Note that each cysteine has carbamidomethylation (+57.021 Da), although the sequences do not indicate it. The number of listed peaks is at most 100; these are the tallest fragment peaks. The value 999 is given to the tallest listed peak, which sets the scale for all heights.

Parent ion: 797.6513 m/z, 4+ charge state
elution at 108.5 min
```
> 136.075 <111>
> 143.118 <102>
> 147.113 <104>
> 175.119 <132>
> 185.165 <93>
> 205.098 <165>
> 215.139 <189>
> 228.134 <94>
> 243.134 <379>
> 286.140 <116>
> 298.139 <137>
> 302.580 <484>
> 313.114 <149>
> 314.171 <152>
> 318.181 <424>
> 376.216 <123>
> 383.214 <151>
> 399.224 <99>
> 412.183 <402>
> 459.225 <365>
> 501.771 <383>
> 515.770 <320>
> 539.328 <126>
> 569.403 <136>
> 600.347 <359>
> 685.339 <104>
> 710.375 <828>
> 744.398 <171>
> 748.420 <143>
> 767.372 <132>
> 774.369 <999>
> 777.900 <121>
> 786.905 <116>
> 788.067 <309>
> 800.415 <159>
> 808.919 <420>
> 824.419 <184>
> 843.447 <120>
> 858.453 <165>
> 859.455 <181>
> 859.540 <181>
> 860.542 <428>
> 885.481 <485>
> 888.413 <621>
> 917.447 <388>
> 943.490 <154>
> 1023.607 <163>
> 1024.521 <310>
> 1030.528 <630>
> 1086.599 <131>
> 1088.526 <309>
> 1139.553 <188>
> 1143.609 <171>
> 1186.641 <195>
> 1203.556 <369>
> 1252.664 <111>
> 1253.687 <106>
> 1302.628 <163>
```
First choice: KKGHSYSEIINESVIEAVDSLNPFM(+15.99)HAR [90%]
Mods: oxidation on M25; Theoretical neutral mass: 3186.5768 Da; Precursor mass error: -0.2 ppm; Cleavages seen: 12 of 27; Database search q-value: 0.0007; Source protein: Ketol-acid reductoisomerase (KK1_024673, A0A151SEY7); Organism: Cajanus cajan; Precursor neutral mass: 3186.576 Da; Stretches of unproven order: K1-E8, N11-V14, E16-A17, S20-L21, P23-M25, H26-A27
Assignments:
* 175.12 = y1
* 383.21 = y3
* 774.37 = y6
* 888.41 = y7
* 1088.53 = y9
* 1203.56 = y10
* 1302.63 = y11
* 917.45 = b8
* 459.23 = b8 2+
* 1030.53 = b9
* 515.77 = b9 2+
* 1143.61 = b10
* 786.91 = b14 2+
* 843.45 = b15 2+
* 943.49 = b17 2+
* 710.38 = y6-CH4SO
* 824.42 = y7-CH4SO
* 1139.55 = y10-CH4SO
* 685.34 = b12-NH3 2+
* 777.90 = b14-H2O 2+
* 286.14 = internal-AVD
* 314.17 = internal-IEA
* 136.08 = imm Y

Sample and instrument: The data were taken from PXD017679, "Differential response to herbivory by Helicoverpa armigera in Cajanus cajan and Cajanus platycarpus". The sample originates from Cajanus cajan. Leaf proteomes of pod borer susceptible Cajanus cajan and resistant wild relative Cajanus platycarpus are compared after Helicoverpa armigera herbivory. The design likely includes control and herbivore-fed leaves at time points such as 96 h. Experimental condition: material: leaf. The sample was digested using trypsin. The measurements were made on Q Exactive HF.